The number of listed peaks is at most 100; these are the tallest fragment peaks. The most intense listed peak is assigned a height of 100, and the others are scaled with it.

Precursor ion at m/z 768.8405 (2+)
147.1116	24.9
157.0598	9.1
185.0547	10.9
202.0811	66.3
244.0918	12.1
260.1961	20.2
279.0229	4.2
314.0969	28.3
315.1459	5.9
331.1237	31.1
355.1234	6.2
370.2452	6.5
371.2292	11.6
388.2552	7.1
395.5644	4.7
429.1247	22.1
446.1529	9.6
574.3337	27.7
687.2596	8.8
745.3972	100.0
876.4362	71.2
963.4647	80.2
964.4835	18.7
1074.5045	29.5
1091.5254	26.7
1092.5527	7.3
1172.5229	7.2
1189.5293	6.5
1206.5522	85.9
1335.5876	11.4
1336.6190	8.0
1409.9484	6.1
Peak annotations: 147.11 y1, 260.20 y2, 388.26 y3, 574.33 y4, 745.40 y6, 876.44 y7, 963.46 y8, 1091.53 y9, 1206.55 y10, 1335.59 y11, 202.08 b2, 331.12 b3, 446.15 b4, 370.25 y3-H2O, 371.23 y3-NH3, 1074.50 y9-NH3, 1189.53 y10-NH3, 185.05 b2-NH3, 314.10 b3-NH3, 429.12 b4-NH3, 244.09 internal-NE, 315.15 internal-WQ
Putative peptide: SNEDQSMGNWQIK, 99%
Modifications: none
Molecular formula: C63H97N19O24S
Matched intensity: 90%
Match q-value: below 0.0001
Protein match: Prelamin-A/C (LMNA, P02545)
Position in protein: 458-470
Precursor neutral mass: 1535.666 Da

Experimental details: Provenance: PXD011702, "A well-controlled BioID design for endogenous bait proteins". Organism(s): Homo sapiens. The enzyme used for digestion was trypsin. Instrument: Q Exactive. Multiply charged fragments may be listed at their singly charged m/z, since the data were charge-deconvoluted.